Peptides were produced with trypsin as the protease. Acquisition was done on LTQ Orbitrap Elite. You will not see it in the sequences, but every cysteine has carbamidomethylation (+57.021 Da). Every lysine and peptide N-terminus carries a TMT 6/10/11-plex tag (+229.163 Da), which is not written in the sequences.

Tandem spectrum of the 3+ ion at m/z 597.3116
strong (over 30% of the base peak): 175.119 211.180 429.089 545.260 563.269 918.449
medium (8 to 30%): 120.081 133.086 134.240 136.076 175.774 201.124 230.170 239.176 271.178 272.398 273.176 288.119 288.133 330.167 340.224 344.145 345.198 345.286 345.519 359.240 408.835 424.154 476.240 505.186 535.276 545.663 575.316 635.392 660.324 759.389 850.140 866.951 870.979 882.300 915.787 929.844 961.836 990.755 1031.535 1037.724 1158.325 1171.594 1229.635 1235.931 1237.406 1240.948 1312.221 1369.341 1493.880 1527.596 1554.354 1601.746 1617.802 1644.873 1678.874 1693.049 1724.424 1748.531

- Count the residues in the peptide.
  Its length is 14 residues.

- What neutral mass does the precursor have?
  First m/z − 1.00728, then × 3: 1788.913 Da.

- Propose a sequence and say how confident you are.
  - DMSPVLDDITDAIR (confidence 99%)

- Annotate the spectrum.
  175.119 y1, 230.170 whole tag, 271.178 y2-NH3, 288.119 internal TDA, 330.167 internal DIT, 344.145 internal LDD, 345.198 b1, 359.240 y3, 476.240 b2, 535.276 a3, 545.260 b3-H2O, 563.269 b3, 575.316 y5, 660.324 b4, 759.389 b5, 918.449 y8, 1031.535 y9

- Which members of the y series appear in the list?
  y1, y3, y5, y8 and y9.